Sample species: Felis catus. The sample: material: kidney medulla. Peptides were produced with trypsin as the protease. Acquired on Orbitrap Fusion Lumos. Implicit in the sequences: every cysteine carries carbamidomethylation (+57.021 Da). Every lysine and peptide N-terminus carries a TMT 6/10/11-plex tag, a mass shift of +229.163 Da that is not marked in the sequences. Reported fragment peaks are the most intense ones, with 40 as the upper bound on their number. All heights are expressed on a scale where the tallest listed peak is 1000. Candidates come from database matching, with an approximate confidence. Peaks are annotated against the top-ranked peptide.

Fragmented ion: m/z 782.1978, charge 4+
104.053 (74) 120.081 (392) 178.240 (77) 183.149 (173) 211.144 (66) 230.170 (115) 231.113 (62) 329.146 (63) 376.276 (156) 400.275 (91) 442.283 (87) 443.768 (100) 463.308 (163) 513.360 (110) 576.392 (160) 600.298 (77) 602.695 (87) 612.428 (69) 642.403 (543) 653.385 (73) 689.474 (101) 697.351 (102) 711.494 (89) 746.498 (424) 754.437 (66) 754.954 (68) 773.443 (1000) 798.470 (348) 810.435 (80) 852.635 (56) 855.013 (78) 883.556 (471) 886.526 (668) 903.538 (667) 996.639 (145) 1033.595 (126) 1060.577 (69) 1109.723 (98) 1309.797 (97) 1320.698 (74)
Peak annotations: b5 773.443, b6 886.526, y15(2+) 903.538, b4 642.403, y6 883.556, y5 746.498, imm(F) 120.081, y13(2+) 798.470, int PI-CO 183.149, y2 463.308, y3 576.392, y1 376.276, y7 996.639, b7 1033.595, whole tag 230.170, b3 513.360, y4 689.474, y8 1109.723, y10 1309.797, b2 400.275, y6(2+) 442.283, y15(3+) 602.695, y14(2+) 855.013, imm(M) 104.053, b10 1320.698, y12(2+) 754.954, int PI 211.144, int AQE 329.146
Candidate peptides:
  VALEMLFTGEPISAQEALLHGLLSK | 0.99
Elemental formula: C137[13C]8H239N31[15N]2O40S
Precursor error: +0.3 ppm
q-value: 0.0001
Source protein: Enoyl-CoA hydratase domain-containing protein 3, mitochondrial (ECHDC3, A0ABI7XWY7)
Location: 189-213
Species: Felis catus